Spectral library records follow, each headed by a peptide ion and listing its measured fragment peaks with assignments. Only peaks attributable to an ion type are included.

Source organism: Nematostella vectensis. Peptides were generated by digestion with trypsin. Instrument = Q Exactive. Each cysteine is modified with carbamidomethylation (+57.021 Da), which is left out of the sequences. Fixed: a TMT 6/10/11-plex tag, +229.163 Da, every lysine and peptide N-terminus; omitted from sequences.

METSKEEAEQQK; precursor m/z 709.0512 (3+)
230.169 999 whole tag
333.214 85 a1
361.209 158 b1
376.274 260 y1
462.257 58 a2
490.251 180 b2
504.332 143 y2
591.299 55 b3
615.362 52 y3-NH3
632.390 171 y3
724.411 48 y8++
761.432 105 y4
832.469 181 y5
1035.588 77 b5
1090.552 91 y7
1136.635 63 a6
1164.628 136 b6
1265.677 95 a7
1293.672 348 b7
1336.714 41 a8
1364.706 147 b8
1465.753 79 a9
1493.751 246 b9
1534.839 73 y9
1593.817 48 a10
1621.806 170 b10
1635.887 108 y10
1721.873 51 a11
1749.862 105 b11
1764.932 115 y11
How sure: 0.99

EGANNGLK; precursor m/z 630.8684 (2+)
230.169 999 whole tag
331.216 187 a1
359.212 302 b1
376.274 430 y1
416.233 119 b2
459.275 91 a3
487.270 128 b3
489.358 74 y2
546.380 168 y3
573.319 35 a4
601.312 164 b4
621.863 133 precursor-H2O++
622.354 498 precursor-NH3++
643.397 42 y4-NH3
660.422 137 y4
687.356 51 a5
715.353 133 b5
744.384 37 a6
757.436 43 y5-NH3
772.375 186 b6
774.463 113 y5
845.501 70 y6
857.465 122 a7
885.456 188 b7
902.523 308 y7
How sure: 0.99

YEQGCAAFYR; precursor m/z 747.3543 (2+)
112.087 71 immonium R-NH3
115.086 49 internal AA-CO
120.081 391 immonium F
133.043 67 immonium C(cam)
136.075 333 immonium Y
143.081 52 internal AA
158.091 152 y1-NH3
175.118 627 y1
230.169 999 whole tag
321.154 228 y2-NH3
338.180 77 y2
365.237 173 a1
393.232 229 b1
468.222 90 y3-NH3
485.249 63 y3
494.279 104 a2
522.274 230 b2
556.286 52 y4
627.323 70 y5
650.336 102 b3
707.353 101 b4
839.389 69 a5
844.372 142 y7
867.383 198 b5
910.425 81 a6
938.419 273 b6
972.431 255 y8
981.461 72 a7
1009.457 435 b7
1101.474 264 y9
1128.531 61 a8
1156.524 192 b8
How sure: 0.99

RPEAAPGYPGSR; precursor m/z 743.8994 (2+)
112.087 83 immonium R-NH3
136.075 92 immonium Y
175.118 338 y1
230.169 310 whole tag
242.113 61 internal PGS
386.270 568 b1
399.197 246 y4-NH3
416.223 135 y4
454.759 70 b7++
536.292 82 b8++
584.369 39 a3
612.363 88 b3
613.329 63 b10++
716.334 52 y7-NH3
726.443 43 a5
733.357 122 y7
734.894 213 precursor-H2O++
737.413 84 b5-NH3
754.439 79 b5
804.398 54 y8
875.432 180 y9
891.482 44 b7-NH3
908.512 75 b7
1043.579 247 a8
1054.550 69 b8-NH3
1071.577 195 b8
1083.515 51 y11-H2O
1101.528 999 y11
How sure: 0.99